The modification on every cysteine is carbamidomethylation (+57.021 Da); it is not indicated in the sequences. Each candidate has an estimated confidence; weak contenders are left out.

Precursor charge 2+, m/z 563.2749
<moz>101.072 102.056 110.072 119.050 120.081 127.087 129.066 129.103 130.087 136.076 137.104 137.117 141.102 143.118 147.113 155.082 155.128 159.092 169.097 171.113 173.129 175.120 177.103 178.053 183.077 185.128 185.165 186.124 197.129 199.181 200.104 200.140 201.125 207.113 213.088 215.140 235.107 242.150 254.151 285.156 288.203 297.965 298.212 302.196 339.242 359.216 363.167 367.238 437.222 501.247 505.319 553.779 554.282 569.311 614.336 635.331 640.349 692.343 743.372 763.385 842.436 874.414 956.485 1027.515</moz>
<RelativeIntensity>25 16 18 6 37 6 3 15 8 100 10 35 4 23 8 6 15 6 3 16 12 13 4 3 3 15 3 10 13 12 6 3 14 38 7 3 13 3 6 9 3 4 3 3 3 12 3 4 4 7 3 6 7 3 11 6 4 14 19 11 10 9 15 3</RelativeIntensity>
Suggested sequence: YAQAGFEGFK[+8.0142] [90%]
Theoretical neutral mass: 1124.5382 Da | Error: -2.6 ppm | Intensity explained: 49% | From protein: U5 small nuclear ribonucleoprotein 200 kDa helicase (SNRNP200, O75643) | Residues: 470-479 | Neutral mass: 1124.535 Da | Residues the ladder does not order: Y1-A2, F6-E7
Assigned peaks: 101.07 is imm Q | 102.06 is imm E | 120.08 is imm F | 136.08 is imm Y | 137.12 is y1-H2O | 155.13 is y1 | 207.11 is a2 | 235.11 is b2 | 302.20 is y2 | 359.22 is y3 | 363.17 is b3 | 437.22 is y8-H2O(2+) | 554.28 is parent-H2O(2+) | 635.33 is y5 | 692.34 is y6 | 763.39 is y7 | 874.41 is y8-NH3

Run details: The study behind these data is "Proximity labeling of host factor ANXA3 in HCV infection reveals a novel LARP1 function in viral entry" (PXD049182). The study looks for host proteins near annexin A3 (ANXA3) in hepatitis C virus-infected hepatoma cells, using BioID2 proximity labeling with SILAC quantification. ANXA3-BioID2 or BioID2-only cells, HCV-infected or uninfected, were biotin-labeled. Experimental condition: organism: Homo sapiens; hepatitis C virus; strain: Huh7.5; material: cell lysate streptavidin pull-down; extract: biotinylated proteins, streptavidin enrichment, in-gel trypsin digest. Enzymatic digestion was performed using trypsin. The instrument in this experiment was Q Exactive; ions were fragmented by HCD.